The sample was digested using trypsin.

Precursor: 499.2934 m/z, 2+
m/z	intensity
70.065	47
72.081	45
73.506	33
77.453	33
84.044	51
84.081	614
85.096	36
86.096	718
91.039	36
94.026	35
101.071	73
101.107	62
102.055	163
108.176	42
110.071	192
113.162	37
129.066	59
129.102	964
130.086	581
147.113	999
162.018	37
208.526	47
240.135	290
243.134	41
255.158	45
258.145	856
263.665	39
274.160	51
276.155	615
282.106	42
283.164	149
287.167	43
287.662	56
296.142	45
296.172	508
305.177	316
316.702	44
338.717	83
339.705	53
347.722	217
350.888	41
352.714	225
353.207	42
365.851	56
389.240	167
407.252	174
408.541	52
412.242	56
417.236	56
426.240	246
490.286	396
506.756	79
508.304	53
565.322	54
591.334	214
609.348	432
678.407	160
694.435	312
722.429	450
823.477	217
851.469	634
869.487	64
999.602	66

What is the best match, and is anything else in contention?
RLHTTIEK
How sure: 98%

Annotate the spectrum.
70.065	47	n/a
72.081	45	n/a
73.506	33	n/a
77.453	33	n/a
84.044	51	E-H2O immonium
84.081	614	K-NH3 immonium
85.096	36	n/a
86.096	718	L/I immonium
91.039	36	n/a
94.026	35	n/a
101.071	73	n/a
101.107	62	K immonium
102.055	163	E immonium
108.176	42	n/a
110.071	192	H immonium
113.162	37	n/a
129.066	59	n/a
129.102	964	y1-H2O
130.086	581	y1-NH3
147.113	999	y1
162.018	37	n/a
208.526	47	n/a
240.135	290	n/a
243.134	41	int IE
255.158	45	n/a
258.145	856	y2-H2O
263.665	39	n/a
274.160	51	n/a
276.155	615	y2
282.106	42	n/a
283.164	149	n/a
287.167	43	y5-H2O(2+)
287.662	56	n/a
296.142	45	n/a
296.172	508	y5(2+)
305.177	316	b5(2+)
316.702	44	n/a
338.717	83	n/a
339.705	53	n/a
347.722	217	n/a
350.888	41	n/a
352.714	225	b6-H2O(2+)
353.207	42	b6-NH3(2+)
365.851	56	n/a
389.240	167	y3
407.252	174	b3
408.541	52	n/a
412.242	56	n/a
417.236	56	b7-H2O(2+)
426.240	246	b7(2+)
490.286	396	y4
506.756	79	n/a
508.304	53	b4
565.322	54	n/a
591.334	214	y5
609.348	432	b5
678.407	160	n/a
694.435	312	a6
722.429	450	b6
823.477	217	a7
851.469	634	b7
869.487	64	n/a
999.602	66	n/a

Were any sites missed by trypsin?
It contains 1, located after R1.